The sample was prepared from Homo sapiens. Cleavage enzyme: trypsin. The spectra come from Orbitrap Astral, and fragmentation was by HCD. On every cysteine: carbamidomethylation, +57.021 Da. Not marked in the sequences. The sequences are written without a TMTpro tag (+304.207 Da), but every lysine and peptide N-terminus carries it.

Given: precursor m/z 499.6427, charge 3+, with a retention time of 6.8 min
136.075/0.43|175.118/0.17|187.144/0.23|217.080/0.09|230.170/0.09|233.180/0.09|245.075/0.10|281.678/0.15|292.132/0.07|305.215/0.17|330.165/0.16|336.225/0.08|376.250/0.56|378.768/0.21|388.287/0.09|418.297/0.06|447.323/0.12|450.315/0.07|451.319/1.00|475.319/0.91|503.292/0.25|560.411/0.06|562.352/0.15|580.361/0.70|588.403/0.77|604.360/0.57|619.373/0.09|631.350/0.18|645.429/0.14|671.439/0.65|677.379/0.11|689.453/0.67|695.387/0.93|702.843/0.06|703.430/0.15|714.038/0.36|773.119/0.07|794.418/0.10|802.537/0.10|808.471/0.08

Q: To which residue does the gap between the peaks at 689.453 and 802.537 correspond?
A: They sit 113.084 apart, and that matches leucine or isoleucine (L/I) (residue mass 113.084).

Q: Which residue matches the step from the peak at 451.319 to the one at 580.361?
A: The gap equals 129.042 and corresponds to glutamate (E), which has a residue mass of 129.043.

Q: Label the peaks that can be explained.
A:
451.319	y1
580.361	y2
695.387	y3
808.471	y4
376.250	b1
475.319	b2
588.403	b3
689.453	b4
802.537	b5
562.352	y2-H2O
281.678	y2-H2O^2
677.379	y3-H2O
503.292	y6-NH3^2
671.439	b4-H2O
447.323	a2
560.411	a3
217.080	internal DE-CO
245.075	internal DE
330.165	internal TID
305.215	tag ion

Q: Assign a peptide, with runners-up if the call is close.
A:
1. AVLTIDEK (near certain, 99%)

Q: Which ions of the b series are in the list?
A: b1, b2, b3, b4 and b5.

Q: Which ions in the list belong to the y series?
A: y1, y2, y3 and y4.

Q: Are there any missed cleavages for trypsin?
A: No, none.